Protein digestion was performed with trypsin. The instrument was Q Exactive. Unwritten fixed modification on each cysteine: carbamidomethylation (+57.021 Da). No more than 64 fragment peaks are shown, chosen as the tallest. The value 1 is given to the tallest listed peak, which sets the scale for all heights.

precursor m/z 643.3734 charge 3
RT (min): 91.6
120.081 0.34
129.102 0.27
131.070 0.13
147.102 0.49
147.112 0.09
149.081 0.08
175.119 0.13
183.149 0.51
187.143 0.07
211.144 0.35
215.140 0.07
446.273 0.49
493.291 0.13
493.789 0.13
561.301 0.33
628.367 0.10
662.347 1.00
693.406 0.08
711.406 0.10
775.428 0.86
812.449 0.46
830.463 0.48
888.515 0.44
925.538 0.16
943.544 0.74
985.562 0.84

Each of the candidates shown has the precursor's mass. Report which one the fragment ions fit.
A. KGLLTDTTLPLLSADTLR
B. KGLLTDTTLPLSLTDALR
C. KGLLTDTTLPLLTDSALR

Answer: C, KGLLTDTTLPLLTDSALR.

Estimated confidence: high, 99%
Peaks accounted for: 175.119 = y1; 183.149 = LP-CO internal; 187.143 = LT-CO internal; 211.144 = LP internal; 215.140 = LT internal; 446.273 = y4; 493.291 = y9++; 493.789 = y9++ iso1; 561.301 = y5; 628.367 = b6; 662.347 = y6; 711.406 = b7-H2O; 775.428 = y7; 812.449 = b8-H2O; 830.463 = b8; 888.515 = y8; 925.538 = b9-H2O; 943.544 = b9; 985.562 = y9